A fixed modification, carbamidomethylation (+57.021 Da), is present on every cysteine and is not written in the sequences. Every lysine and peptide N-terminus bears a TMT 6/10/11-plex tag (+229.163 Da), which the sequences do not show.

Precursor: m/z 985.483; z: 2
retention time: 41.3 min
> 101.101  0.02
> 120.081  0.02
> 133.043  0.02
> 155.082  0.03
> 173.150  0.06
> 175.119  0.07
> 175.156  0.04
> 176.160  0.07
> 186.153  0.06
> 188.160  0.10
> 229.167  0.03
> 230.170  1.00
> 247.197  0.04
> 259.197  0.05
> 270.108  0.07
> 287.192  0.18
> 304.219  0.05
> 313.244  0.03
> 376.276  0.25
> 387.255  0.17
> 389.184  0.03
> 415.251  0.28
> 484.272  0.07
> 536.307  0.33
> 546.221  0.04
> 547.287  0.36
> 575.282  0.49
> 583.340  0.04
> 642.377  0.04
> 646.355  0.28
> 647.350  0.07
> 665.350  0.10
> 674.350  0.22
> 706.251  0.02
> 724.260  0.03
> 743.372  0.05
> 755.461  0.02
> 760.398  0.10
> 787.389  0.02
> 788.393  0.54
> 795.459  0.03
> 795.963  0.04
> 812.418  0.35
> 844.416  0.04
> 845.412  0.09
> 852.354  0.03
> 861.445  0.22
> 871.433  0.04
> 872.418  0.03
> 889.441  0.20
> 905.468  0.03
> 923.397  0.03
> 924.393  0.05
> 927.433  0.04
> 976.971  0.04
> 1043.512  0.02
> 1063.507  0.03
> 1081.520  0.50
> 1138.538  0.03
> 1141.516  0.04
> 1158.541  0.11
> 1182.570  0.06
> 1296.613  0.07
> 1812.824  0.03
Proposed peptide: GQCVNTPGDFECK
Confidence in the match: very high, 99%
Mods: only the fixed ones
Calculated monoisotopic mass: 1968.9439 Da
Intensity explained: 82%
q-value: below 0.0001
Taxon: Mus musculus
Neutral mass: 1968.951 Da
Residues the ladder does not order: P7-G8
Assigned peaks:
| m/z | ion |
|---|---|
| 120.081 | Imm-F |
| 133.043 | Imm-C(cam) |
| 155.082 | int PG |
| 230.170 | whole tag |
| 259.197 | a1 |
| 270.108 | int PGD |
| 287.192 | b1 |
| 376.276 | y1 |
| 387.255 | a2 |
| 415.251 | b2 |
| 536.307 | y2 |
| 546.221 | int PGDFE |
| 547.287 | a3 |
| 575.282 | b3 |
| 646.355 | a4 |
| 665.350 | y3 |
| 674.350 | b4 |
| 706.251 | int PGDFEC |
| 760.398 | a5 |
| 788.393 | b5 |
| 812.418 | y4 |
| 861.445 | a6 |
| 871.433 | b6-H2O |
| 872.418 | b6-NH3 |
| 889.441 | b6 |
| 976.971 | p-NH3++ |
| 1043.512 | b8 |
| 1063.507 | y7-H2O |
| 1081.520 | y7 |
| 1141.516 | b9-NH3 |
| 1158.541 | b9 |
| 1182.570 | y8 |
| 1296.613 | y9 |

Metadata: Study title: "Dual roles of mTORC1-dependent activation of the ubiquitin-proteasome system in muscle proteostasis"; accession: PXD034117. Sample from Mus musculus. Proteins were cut into peptides with trypsin. Instrument of acquisition: Q Exactive HF.